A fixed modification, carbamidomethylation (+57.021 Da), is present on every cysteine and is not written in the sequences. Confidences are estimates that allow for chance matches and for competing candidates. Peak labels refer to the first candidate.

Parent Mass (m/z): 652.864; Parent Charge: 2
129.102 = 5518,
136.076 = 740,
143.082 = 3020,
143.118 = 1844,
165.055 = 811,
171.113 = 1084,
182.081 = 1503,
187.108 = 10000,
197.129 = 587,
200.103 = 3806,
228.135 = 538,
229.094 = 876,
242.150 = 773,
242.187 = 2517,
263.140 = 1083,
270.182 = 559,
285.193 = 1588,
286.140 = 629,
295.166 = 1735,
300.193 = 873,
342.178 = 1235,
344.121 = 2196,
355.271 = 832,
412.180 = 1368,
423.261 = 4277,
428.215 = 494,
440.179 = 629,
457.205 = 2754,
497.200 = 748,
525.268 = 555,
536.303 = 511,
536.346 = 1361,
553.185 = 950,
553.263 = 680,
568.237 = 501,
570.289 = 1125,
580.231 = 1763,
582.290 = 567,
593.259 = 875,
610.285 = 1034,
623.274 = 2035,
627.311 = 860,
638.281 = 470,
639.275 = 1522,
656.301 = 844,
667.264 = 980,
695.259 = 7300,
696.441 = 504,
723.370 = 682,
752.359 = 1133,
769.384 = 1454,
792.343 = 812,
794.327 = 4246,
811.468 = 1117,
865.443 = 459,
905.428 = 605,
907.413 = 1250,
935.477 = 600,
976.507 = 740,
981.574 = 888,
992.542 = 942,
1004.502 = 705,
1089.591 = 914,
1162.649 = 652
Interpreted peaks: 182.081 (y1); 295.166 (y2); 423.261 (y3); 536.346 (y4); 992.542 (y8); 1162.649 (y10); 143.082 (b2); 200.103 (b3); 428.215 (b5); 656.301 (b7); 769.384 (b8); 639.275 (b7-NH3); 752.359 (b8-NH3); 865.443 (b9-NH3); 242.150 (AGL internal); 286.140 (GLD internal); 342.178 (NNI internal); 344.121 (DNN internal); 355.271 (IIK internal); 457.205 (LDNN internal); 136.076 (Y immonium)
Sequence: AAGLDNNIIKLY
Certainty: 99%
PTMs: none | Elemental formula: C59H97N15O18 | Calculated mass: 1303.7136 Da | Cleavages seen: 9 of 11 | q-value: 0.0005 | Organism: Caenorhabditis elegans | Order not shown by the fragments: none

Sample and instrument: Sample organism: Caenorhabditis elegans. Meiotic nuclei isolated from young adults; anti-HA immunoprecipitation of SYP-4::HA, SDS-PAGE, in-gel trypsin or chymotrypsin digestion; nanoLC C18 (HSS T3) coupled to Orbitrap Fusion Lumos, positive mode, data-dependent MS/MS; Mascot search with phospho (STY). Conditions of this sample: strain: syp-4::ha(ie29); gfp::cosa-1(meIs8); genotype: HA-tagged SYP-4, GFP-tagged COSA-1; material: meiotic nuclei from germline; time: young adult (48 hours after L1); medium: peptone-enriched nematode growth medium with E. coli OP50; treatment: bait: anti-HA antibody (SYP-4::HA); extract: anti-HA immunoprecipitation, in-gel digestion. The protease used was chymotrypsin.